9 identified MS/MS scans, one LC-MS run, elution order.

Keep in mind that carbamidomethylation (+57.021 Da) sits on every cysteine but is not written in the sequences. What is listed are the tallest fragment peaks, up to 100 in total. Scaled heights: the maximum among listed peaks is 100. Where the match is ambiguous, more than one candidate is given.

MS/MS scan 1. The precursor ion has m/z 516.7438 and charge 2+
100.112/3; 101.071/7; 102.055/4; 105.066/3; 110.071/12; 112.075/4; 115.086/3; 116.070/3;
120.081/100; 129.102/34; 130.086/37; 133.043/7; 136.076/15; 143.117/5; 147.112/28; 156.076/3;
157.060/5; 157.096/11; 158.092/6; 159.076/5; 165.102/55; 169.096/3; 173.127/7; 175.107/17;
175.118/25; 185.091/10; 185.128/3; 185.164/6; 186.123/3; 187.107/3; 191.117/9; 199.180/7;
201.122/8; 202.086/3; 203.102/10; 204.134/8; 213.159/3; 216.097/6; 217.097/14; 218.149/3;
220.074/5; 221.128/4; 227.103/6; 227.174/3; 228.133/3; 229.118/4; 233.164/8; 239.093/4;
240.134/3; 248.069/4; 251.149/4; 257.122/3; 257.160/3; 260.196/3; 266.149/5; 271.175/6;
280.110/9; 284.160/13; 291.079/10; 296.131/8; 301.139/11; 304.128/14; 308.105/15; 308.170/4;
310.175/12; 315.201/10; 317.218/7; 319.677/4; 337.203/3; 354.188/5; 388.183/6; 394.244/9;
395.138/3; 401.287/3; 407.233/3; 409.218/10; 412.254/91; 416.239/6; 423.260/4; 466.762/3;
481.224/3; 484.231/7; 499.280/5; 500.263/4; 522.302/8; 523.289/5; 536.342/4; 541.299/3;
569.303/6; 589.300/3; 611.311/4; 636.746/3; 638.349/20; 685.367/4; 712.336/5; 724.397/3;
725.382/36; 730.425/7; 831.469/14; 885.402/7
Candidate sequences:
1. FCSPEPPAK	very high, 99%
Modifications: only the fixed ones; Error: -1.5 ppm; Protein: Talin-1 (TLN1, Q9Y490)
Fragment assignments: 102.055 -> immonium E | 120.081 -> immonium F | 129.102 -> y1-H2O | 130.086 -> y1-NH3 | 133.043 -> immonium C(cam) | 147.112 -> y1 | 201.122 -> y2-NH3 | 218.149 -> y2 | 266.149 -> internal PPA | 280.110 -> a2 | 308.105 -> b2 | 315.201 -> y3 | 319.677 -> y6++ | 354.188 -> y7-H2O++ | 394.244 -> y4-H2O | 395.138 -> b3 | 412.254 -> y4 | 523.289 -> y5-H2O | 541.299 -> y5 | 638.349 -> y6 | 725.382 -> y7
Probably mixed in: TTTGHLIYK [z=2] - 203.102 -> b2 | 310.175 -> y2 | 423.260 -> y3 | 536.342 -> y4 | 611.311 -> b6 | 724.397 -> b7 | 730.425 -> y6 | 831.469 -> y7

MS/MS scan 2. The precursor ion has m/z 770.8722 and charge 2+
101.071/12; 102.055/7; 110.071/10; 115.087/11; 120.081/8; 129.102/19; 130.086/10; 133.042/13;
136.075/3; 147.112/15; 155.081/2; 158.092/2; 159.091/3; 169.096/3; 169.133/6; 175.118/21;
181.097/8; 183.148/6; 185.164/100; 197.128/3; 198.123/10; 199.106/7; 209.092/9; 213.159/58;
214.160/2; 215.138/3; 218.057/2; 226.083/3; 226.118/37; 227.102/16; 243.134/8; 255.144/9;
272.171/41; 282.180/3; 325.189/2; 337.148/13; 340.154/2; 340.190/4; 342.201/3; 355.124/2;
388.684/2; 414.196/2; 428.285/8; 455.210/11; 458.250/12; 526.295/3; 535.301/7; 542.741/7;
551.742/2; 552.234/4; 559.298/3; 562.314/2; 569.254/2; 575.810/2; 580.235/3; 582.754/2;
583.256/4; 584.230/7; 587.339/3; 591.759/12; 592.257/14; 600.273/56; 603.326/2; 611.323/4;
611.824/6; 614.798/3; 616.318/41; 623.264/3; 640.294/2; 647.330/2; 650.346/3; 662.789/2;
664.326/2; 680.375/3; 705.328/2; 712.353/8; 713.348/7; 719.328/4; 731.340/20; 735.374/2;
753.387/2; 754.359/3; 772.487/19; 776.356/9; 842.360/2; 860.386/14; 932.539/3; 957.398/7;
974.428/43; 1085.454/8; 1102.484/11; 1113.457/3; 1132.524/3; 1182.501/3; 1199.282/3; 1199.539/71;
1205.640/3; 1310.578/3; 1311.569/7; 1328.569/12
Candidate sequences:
1. VIEPQNEDGTWPR	very high, 99%
Modifications: none; Error: -1.2 ppm; Protein: Ubiquitin carboxyl-terminal hydrolase 4 (USP4, Q13107)
Fragment assignments: 101.071 -> immonium Q | 102.055 -> immonium E | 158.092 -> y1-NH3 | 159.091 -> immonium W | 175.118 -> y1 | 185.164 -> a2 | 198.123 -> internal PQ-CO | 199.106 -> internal EP-CO | 209.092 -> internal EP-H2O | 213.159 -> b2 | 215.138 -> internal IE-CO | 226.118 -> internal PQ | 227.102 -> internal EP | 243.134 -> internal IE | 255.144 -> y2-NH3 | 272.171 -> y2 | 342.201 -> b3 | 458.250 -> y3 | 542.741 -> y9-H2O++ | 551.742 -> y9++ | 559.298 -> y4 | 584.230 -> internal PQNED | 591.759 -> y10-NH3++ | 592.257 -> y10-NH3++ isotope | 600.273 -> y10++ | 616.318 -> y5 | 664.326 -> b6-NH3 | 731.340 -> y6 | 860.386 -> y7 | 957.398 -> y8-NH3 | 974.428 -> y8 | 1085.454 -> y9-NH3 | 1102.484 -> y9 | 1199.539 -> y10 | 1310.578 -> y11-H2O | 1328.569 -> y11

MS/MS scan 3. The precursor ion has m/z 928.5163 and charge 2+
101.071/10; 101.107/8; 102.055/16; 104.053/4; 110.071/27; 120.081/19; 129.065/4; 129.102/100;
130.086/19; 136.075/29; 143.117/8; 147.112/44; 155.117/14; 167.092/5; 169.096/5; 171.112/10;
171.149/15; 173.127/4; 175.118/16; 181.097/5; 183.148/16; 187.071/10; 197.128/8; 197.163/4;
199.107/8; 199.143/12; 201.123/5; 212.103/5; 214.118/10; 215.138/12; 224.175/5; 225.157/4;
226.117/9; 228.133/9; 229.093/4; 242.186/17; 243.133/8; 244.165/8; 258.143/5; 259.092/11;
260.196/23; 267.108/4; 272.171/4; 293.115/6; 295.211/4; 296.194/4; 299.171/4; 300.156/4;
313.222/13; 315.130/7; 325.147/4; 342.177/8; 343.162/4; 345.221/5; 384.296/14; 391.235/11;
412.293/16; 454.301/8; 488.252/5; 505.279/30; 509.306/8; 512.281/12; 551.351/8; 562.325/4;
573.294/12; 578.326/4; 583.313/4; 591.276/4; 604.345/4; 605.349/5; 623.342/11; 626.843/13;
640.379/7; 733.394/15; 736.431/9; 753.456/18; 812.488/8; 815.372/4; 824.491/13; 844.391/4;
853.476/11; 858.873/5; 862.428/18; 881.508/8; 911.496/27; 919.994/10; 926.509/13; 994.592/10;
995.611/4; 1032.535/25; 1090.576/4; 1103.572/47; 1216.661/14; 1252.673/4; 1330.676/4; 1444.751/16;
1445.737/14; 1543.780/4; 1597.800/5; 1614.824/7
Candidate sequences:
1. KLAVNNIAGIEEVNMIK	very high, 99%
Modifications: none; Error: -3.1 ppm; Protein: Transcription factor BTF3 homolog 4 (BTF3L4, Q96K17)
Fragment assignments: 101.071 -> internal AG-CO | 101.107 -> a1 | 102.055 -> immonium E | 104.053 -> immonium M | 129.065 -> internal AG | 129.102 -> y1-H2O | 130.086 -> y1-NH3 | 143.117 -> internal AV-CO | 147.112 -> y1 | 171.112 -> internal AV | 214.118 -> internal VN | 215.138 -> internal IE-CO | 224.175 -> b2-H2O | 225.157 -> b2-NH3 | 228.133 -> internal NI | 229.093 -> internal NN | 242.186 -> b2 | 243.133 -> internal IE | 259.092 -> internal EE | 260.196 -> y2 | 295.211 -> b3-H2O | 296.194 -> b3-NH3 | 299.171 -> internal NIA | 300.156 -> internal GIE | 313.222 -> b3 | 325.147 -> internal EVN-H2O | 342.177 -> internal NNI | 343.162 -> internal EVN | 384.296 -> a4 | 391.235 -> y3 | 412.293 -> b4 | 488.252 -> y4-NH3 | 505.279 -> y4 | 509.306 -> b5-NH3 | 562.325 -> b11++ | 604.345 -> y5 | 623.342 -> b6-NH3 | 626.843 -> b12++ | 640.379 -> b6 | 733.394 -> y6 | 736.431 -> b7-NH3 | 753.456 -> b7 | 824.491 -> b8 | 862.428 -> y7 | 881.508 -> b9 | 919.994 -> precursor-NH3++ | 994.592 -> b10 | 1032.535 -> y9 | 1103.572 -> y10 | 1216.661 -> y11 | 1252.673 -> b12 | 1444.751 -> y13 | 1597.800 -> y15-NH3 | 1614.824 -> y15

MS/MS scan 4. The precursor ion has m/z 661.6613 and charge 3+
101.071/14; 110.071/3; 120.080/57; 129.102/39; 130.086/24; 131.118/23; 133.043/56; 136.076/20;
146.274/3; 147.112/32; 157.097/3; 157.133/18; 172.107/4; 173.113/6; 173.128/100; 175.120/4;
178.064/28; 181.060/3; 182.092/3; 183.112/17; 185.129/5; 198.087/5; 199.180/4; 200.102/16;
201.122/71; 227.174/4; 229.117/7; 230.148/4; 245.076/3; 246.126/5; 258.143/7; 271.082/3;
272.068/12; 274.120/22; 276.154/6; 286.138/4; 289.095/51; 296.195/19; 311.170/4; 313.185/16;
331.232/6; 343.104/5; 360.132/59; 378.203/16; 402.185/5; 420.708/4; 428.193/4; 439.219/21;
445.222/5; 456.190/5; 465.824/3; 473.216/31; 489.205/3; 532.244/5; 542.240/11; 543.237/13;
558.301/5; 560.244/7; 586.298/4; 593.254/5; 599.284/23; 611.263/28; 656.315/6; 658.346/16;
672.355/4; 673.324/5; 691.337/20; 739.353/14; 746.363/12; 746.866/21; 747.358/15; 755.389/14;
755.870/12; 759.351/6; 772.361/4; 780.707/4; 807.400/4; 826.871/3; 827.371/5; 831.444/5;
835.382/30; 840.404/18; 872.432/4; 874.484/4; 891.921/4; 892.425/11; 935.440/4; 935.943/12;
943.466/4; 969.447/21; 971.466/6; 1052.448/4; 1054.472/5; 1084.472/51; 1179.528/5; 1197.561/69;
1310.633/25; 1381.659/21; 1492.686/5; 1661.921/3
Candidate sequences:
1. ISLCQAILDETKGDYEK	very high, 99%
Modifications: only the fixed ones; Error: -2.3 ppm; Protein: Annexin A1 (ANXA1, P04083)
Fragment assignments: 101.071 -> immonium Q | 129.102 -> y1-H2O | 130.086 -> y1-NH3 | 133.043 -> immonium C(cam) | 136.076 -> immonium Y | 147.112 -> y1 | 157.133 -> internal AI-CO | 172.107 -> internal QA-CO | 173.128 -> a2 | 183.112 -> b2-H2O | 185.129 -> internal AI | 199.180 -> internal IL-CO | 200.102 -> internal QA | 201.122 -> b2 | 227.174 -> internal IL | 229.117 -> internal LD | 230.148 -> internal TK | 245.076 -> internal DE | 246.126 -> internal LC-CO | 258.143 -> y2-H2O | 274.120 -> internal LC | 276.154 -> y2 | 289.095 -> internal CQ | 296.195 -> b3-H2O | 313.185 -> internal QAI | 360.132 -> internal CQA | 420.708 -> y7++ | 439.219 -> y3 | 473.216 -> internal LCQA | 593.254 -> y5-H2O | 599.284 -> y10++ | 611.263 -> y5 | 656.315 -> b6-NH3 | 673.324 -> b6 | 691.337 -> y12++ | 739.353 -> y6 | 746.363 -> y13-H2O++ | 746.866 -> y13-NH3++ | 755.389 -> y13++ | 826.871 -> y14-NH3++ | 827.371 -> y14-NH3++ isotope | 835.382 -> y14++ | 840.404 -> y7 | 891.921 -> y15++ | 935.440 -> y16++ | 969.447 -> y8 | 1084.472 -> y9 | 1179.528 -> y10-H2O | 1197.561 -> y10 | 1310.633 -> y11 | 1381.659 -> y12 | 1492.686 -> y13-NH3

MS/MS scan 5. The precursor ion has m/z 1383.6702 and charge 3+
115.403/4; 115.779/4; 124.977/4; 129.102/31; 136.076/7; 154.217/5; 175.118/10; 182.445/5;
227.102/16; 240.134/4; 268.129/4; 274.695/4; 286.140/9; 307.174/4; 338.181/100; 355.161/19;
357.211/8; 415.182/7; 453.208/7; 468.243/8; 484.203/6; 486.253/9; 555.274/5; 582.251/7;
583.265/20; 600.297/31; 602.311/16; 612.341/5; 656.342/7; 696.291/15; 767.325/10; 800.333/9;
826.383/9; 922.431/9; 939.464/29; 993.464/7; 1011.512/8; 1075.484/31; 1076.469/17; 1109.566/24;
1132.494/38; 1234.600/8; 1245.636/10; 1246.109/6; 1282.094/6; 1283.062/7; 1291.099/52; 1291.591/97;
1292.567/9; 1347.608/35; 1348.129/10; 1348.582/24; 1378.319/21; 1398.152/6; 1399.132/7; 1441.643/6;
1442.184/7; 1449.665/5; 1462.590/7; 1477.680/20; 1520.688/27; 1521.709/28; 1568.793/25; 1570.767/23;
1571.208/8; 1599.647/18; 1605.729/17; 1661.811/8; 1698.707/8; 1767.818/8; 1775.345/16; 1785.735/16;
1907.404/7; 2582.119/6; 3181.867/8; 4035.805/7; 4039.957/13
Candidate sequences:
1. VKEENPEIAVSASTIPEQIQSLSVHDSQGPPNANEDYR	very high, 99%
Modifications: none; Error: -1.1 ppm; Protein: STE20/SPS1-related proline-alanine-rich protein kinase (STK39, Q9UEW8)
Fragment assignments: 136.076 -> immonium Y | 175.118 -> y1 | 227.102 -> internal PE | 338.181 -> y2 | 355.161 -> internal PEQ | 357.211 -> b3 | 453.208 -> y3 | 468.243 -> b4-H2O | 486.253 -> b4 | 582.251 -> y4 | 583.265 -> b5-NH3 | 600.297 -> b5 | 696.291 -> y5 | 767.325 -> y6 | 800.333 -> y14++ | 826.383 -> b7 | 922.431 -> b8-NH3 | 939.464 -> b8 | 993.464 -> y18++ | 1075.484 -> y9 | 1109.566 -> b10 | 1132.494 -> y10 | 1282.094 -> y23-H2O++ | 1291.099 -> y23++ | 1291.591 -> y23++ isotope | 1347.608 -> y12 | 1398.152 -> y25++ | 1462.590 -> y13 | 1520.688 -> y28++ | 1568.793 -> b15 | 1599.647 -> y14 | 1605.729 -> y30++ | 1698.707 -> y15 | 1775.345 -> y33++ | 1785.735 -> y16

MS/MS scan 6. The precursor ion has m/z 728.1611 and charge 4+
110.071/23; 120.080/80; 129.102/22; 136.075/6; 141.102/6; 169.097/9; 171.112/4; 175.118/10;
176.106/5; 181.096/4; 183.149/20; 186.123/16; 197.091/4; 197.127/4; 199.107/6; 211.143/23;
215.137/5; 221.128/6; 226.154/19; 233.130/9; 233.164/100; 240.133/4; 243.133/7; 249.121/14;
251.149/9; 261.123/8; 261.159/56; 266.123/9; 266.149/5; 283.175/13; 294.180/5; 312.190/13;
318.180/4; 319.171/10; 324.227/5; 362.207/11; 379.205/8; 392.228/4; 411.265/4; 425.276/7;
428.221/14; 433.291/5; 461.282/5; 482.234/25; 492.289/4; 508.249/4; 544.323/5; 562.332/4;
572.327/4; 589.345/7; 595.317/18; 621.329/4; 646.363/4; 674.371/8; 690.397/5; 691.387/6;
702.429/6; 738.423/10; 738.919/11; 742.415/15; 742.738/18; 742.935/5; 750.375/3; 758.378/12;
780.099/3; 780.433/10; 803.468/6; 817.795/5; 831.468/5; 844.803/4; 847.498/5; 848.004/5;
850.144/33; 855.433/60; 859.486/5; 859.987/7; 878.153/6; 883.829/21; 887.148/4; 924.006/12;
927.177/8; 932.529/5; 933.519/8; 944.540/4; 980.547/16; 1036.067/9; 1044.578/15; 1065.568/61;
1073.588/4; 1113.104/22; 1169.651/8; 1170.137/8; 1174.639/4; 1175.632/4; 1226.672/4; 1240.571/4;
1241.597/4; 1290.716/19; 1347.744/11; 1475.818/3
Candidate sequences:
1. IFTPLLHQIELEKPKPIPYIYGSRG	very high, 98%
Modifications: none; Error: -2.1 ppm; Protein: Glucose-6-phosphate 1-dehydrogenase (G6PD, P11413)
Fragment assignments: 110.071 -> immonium H | 120.080 -> immonium F | 136.075 -> immonium Y | 171.112 -> internal TP-CO | 181.096 -> internal TP-H2O | 183.149 -> internal PL-CO | 199.107 -> internal TP | 211.143 -> internal PL | 215.137 -> internal IE-CO | 221.128 -> internal FT-CO | 226.154 -> internal KP | 233.164 -> a2 | 243.133 -> internal IE | 249.121 -> internal FT | 251.149 -> internal LH | 261.123 -> y5-H2O++ | 261.159 -> b2 | 266.123 -> internal HQ | 294.180 -> internal TPL-H2O | 312.190 -> internal TPL | 319.171 -> y3 | 324.227 -> internal PLL | 362.207 -> b3 | 425.276 -> internal TPLL | 492.289 -> internal LLHQ | 508.249 -> internal HQIE | 589.345 -> internal PLLHQ | 674.371 -> y12++ | 702.429 -> internal PLLHQI | 738.423 -> y13++ | 738.919 -> y13++ isotope | 742.415 -> y19+++ | 780.099 -> y20+++ | 817.795 -> y21+++ | 850.144 -> y22+++ | 859.486 -> y15++ | 859.987 -> y15++ isotope | 883.829 -> y23+++ | 924.006 -> y16++ | 932.529 -> b8-H2O | 933.519 -> b8-NH3 | 980.547 -> y17++ | 1036.067 -> y18-NH3++ | 1044.578 -> y18++ | 1113.104 -> y19++ | 1169.651 -> y20++ | 1175.632 -> b10-NH3 | 1347.744 -> y12 | 1475.818 -> y13

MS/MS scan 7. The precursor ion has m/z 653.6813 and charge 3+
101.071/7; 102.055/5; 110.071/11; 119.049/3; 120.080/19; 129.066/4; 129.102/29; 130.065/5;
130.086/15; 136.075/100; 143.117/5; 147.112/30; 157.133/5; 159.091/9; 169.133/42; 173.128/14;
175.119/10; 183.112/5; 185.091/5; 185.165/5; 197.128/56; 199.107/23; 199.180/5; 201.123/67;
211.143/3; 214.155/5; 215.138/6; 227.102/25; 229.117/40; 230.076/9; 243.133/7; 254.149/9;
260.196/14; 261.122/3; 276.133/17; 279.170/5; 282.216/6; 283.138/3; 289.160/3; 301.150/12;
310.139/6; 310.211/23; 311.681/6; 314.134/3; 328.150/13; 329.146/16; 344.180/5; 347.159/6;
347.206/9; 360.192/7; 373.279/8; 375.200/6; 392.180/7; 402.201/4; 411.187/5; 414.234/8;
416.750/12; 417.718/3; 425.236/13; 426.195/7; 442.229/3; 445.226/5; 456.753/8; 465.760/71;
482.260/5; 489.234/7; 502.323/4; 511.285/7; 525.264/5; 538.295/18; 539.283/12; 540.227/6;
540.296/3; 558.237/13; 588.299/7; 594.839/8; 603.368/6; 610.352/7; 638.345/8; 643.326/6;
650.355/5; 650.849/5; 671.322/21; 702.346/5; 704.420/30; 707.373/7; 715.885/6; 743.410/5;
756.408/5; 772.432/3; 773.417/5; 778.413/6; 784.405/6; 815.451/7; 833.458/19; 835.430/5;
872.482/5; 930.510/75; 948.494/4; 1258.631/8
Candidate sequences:
1. DLYPVIN(+0.98)GGVPETTELLK	very high, 99%
Modifications: deamidation on N7; Error: -1.4 ppm; Protein: Aldehyde dehydrogenase, dimeric NADP-preferring (ALDH3A1, P30838)
Fragment assignments: 102.055 -> immonium E | 129.102 -> y1-H2O | 130.086 -> y1-NH3 | 136.075 -> immonium Y | 147.112 -> y1 | 169.133 -> internal PV-CO | 197.128 -> internal PV | 199.107 -> internal PE-CO | 201.123 -> a2 | 215.138 -> internal EL-CO | 227.102 -> internal PE | 229.117 -> b2 | 230.076 -> internal N(+0.98)GG | 243.133 -> internal EL | 254.149 -> internal GVP | 260.196 -> y2 | 261.122 -> internal YP | 310.139 -> internal PET-H2O | 310.211 -> internal PVI | 328.150 -> internal PET | 329.146 -> internal N(+0.98)GGV | 344.180 -> internal TEL | 360.192 -> internal YPV | 373.279 -> y3 | 392.180 -> b3 | 425.236 -> internal PVIN(+0.98) | 445.226 -> internal TTEL | 456.753 -> y8-H2O++ | 465.760 -> y8++ | 482.260 -> internal PVIN(+0.98)G | 489.234 -> b4 | 502.323 -> y4 | 539.283 -> internal PVIN(+0.98)GG | 558.237 -> internal PETTE | 588.299 -> b5 | 603.368 -> y5 | 671.322 -> internal PETTEL | 704.420 -> y6 | 815.451 -> y7-H2O | 833.458 -> y7 | 930.510 -> y8

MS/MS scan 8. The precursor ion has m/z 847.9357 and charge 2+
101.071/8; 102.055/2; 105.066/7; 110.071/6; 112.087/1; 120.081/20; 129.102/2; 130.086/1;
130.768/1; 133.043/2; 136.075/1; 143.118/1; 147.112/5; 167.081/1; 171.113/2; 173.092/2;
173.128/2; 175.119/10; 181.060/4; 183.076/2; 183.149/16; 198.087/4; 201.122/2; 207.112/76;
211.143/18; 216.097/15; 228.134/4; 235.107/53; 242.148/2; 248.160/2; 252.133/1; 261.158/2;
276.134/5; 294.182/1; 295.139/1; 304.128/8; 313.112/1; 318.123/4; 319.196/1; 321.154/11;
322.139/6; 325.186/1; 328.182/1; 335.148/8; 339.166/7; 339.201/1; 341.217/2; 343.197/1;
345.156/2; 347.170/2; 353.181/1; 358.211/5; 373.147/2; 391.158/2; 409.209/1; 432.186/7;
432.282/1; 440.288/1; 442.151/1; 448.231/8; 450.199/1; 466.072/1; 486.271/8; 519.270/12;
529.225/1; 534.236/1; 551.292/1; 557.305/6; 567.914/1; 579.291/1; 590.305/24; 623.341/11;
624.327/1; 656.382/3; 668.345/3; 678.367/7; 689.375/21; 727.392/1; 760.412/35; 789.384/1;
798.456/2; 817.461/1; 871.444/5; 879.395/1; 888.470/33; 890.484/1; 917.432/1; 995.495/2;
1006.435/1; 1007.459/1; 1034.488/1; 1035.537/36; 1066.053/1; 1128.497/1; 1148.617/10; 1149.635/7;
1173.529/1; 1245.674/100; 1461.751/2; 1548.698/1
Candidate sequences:
1. SFSQPLFQAVAAICR	very high, 99%
Modifications: only the fixed ones; Error: -2.5 ppm; Protein: Fermitin family homolog 3 (FERMT3, Q86UX7)
Fragment assignments: 101.071 -> immonium Q | 112.087 -> immonium R-NH3 | 120.081 -> immonium F | 133.043 -> immonium C(cam) | 143.118 -> internal AV-CO | 171.113 -> internal AV | 175.119 -> y1 | 183.149 -> internal PL-CO | 198.087 -> internal SQ-H2O | 207.112 -> a2 | 211.143 -> internal PL | 216.097 -> internal SQ | 235.107 -> b2 | 242.148 -> internal AVA | 261.158 -> internal LF | 276.134 -> internal FQ | 304.128 -> b3-H2O | 318.123 -> y2-NH3 | 322.139 -> b3 | 335.148 -> y2 | 339.201 -> internal QPL | 345.156 -> internal AIC | 347.170 -> internal FQA | 358.211 -> internal PLF | 432.186 -> b4-H2O | 448.231 -> y3 | 450.199 -> b4 | 486.271 -> internal QPLF | 519.270 -> y4 | 557.305 -> internal PLFQA | 590.305 -> y5 | 623.341 -> y11++ | 689.375 -> y6 | 760.412 -> y7 | 789.384 -> b7-H2O | 871.444 -> y8-NH3 | 888.470 -> y8 | 1035.537 -> y9 | 1148.617 -> y10 | 1245.674 -> y11

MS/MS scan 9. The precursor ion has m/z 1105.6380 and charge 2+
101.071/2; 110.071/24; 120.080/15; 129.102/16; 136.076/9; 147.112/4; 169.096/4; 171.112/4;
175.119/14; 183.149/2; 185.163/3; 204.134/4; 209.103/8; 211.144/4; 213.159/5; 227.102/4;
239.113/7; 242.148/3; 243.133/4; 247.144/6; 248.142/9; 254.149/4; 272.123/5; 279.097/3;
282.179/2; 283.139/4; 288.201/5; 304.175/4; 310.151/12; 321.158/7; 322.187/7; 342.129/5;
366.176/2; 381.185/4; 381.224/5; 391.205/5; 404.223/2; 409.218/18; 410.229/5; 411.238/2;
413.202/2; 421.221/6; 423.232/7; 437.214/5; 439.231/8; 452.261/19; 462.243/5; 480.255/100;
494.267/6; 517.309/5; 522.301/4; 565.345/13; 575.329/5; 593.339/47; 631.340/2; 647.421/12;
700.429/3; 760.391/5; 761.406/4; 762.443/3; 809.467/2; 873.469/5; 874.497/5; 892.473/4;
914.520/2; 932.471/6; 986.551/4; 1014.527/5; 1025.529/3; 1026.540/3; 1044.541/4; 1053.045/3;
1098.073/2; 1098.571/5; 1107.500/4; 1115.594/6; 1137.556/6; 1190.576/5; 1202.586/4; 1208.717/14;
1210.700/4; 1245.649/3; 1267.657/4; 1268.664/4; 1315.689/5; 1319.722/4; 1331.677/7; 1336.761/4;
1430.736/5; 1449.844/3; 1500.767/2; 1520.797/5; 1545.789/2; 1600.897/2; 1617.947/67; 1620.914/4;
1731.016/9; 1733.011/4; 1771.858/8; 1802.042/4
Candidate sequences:
1. AVTHAIPALQPIVHDLFVLR	very high, 99%
Modifications: none; Error: -5.5 ppm; Protein: Huntingtin (HTT, P42858)
Fragment assignments: 101.071 -> immonium Q | 110.071 -> immonium H | 120.080 -> immonium F | 169.096 -> internal PA | 171.112 -> b2 | 175.119 -> y1 | 183.149 -> internal IP-CO | 185.163 -> internal IV-CO | 209.103 -> internal HA | 211.144 -> internal IP | 213.159 -> internal IV | 239.113 -> internal TH | 242.148 -> internal LQ | 247.144 -> internal FV | 254.149 -> b3-H2O | 282.179 -> internal AIP | 288.201 -> y2 | 310.151 -> internal THA | 322.187 -> internal HAI | 366.176 -> internal HDL | 381.224 -> a4 | 391.205 -> b4-H2O | 409.218 -> b4 | 423.232 -> internal THAI | 452.261 -> a5 | 462.243 -> b5-H2O | 480.255 -> b5 | 517.309 -> y4-NH3 | 565.345 -> a6 | 575.329 -> b6-H2O | 593.339 -> b6 | 647.421 -> y5 | 762.443 -> y6 | 809.467 -> y14++ | 1208.717 -> y10 | 1319.722 -> y11-NH3 | 1336.761 -> y11 | 1449.844 -> y12 | 1600.897 -> y14-NH3 | 1617.947 -> y14 | 1731.016 -> y15 | 1802.042 -> y16

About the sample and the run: The biological material was derived from Homo sapiens. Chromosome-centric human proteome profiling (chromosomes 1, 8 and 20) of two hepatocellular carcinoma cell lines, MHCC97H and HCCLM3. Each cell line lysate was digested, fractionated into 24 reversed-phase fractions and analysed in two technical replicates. Experimental condition: run type: fraction series; strain: HCCLM3; material: cells; health: hepatocellular carcinoma; method: Q Exactive, data-dependent LC-MS/MS. Fragmentation type: HCD.